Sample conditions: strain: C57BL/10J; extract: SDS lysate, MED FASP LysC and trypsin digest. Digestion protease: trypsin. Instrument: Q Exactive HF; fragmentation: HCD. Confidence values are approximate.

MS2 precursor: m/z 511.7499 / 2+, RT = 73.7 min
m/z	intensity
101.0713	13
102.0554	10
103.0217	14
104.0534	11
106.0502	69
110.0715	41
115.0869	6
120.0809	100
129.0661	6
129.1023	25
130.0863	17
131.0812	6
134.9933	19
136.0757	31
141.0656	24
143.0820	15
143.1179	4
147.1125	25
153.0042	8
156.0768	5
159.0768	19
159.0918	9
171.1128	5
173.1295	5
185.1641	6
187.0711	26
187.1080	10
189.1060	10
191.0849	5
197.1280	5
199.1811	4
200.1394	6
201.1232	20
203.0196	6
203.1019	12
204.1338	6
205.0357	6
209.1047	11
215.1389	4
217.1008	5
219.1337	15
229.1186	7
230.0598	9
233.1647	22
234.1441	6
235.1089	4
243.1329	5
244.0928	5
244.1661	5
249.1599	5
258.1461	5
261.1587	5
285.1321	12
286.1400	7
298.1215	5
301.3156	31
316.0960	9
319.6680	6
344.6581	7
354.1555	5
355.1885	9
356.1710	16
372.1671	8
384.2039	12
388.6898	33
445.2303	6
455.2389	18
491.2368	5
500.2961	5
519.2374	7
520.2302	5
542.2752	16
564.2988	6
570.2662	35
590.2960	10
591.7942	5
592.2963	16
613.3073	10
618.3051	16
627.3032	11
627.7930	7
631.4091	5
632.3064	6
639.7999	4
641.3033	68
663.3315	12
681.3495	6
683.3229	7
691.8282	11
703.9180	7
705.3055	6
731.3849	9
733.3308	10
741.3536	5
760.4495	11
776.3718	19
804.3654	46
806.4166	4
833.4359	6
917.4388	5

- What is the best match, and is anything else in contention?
  ADVFHAYLS
Confidence: high

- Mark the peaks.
  y1 = 106.05, immonium H = 110.07, immonium F = 120.08, immonium Y = 136.08, a2 = 159.08, b2 = 187.07, y2-H2O = 201.12, y2 = 219.13, a3 = 258.15, b3 = 286.14, int FHA = 356.17, int HAY = 372.17, int VFH = 384.20, int VFHA = 455.24, int FHAY = 519.24, a5 = 542.28, b5 = 570.27, y5 = 590.30, a6 = 613.31, b6 = 641.30, a7 = 776.37, b7 = 804.37

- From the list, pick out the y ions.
  y1, y2 and y5.

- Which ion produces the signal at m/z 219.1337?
  m/z 219.1337, ion y2, the last 2 residues (LS), charge 1+.

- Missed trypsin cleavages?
  There are none.

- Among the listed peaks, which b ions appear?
  b2, b3, b5, b6 and b7.